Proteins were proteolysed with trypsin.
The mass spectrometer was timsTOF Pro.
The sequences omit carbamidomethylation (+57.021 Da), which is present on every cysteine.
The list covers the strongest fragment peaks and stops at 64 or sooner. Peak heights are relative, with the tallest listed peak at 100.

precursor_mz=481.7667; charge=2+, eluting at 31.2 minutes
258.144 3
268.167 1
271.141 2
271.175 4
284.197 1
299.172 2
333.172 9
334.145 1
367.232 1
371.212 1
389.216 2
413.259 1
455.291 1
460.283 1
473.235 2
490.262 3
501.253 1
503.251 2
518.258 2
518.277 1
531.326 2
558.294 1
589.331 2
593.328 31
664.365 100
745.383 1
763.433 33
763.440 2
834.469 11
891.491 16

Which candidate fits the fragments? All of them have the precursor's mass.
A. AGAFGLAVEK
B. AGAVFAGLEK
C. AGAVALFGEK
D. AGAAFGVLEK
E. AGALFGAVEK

(C)
Matched ions (b and y): 3 for A, 5 for B, 7 for C, 4 for D and 3 for E.

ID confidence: firm, 99%
Assigned peaks:
258.144 y2-H2O
271.175 a4
284.197 int VAL
299.172 b4
333.172 y3
389.216 int ALFG
593.328 y5
664.365 y6
763.433 y7
834.469 y8
891.491 y9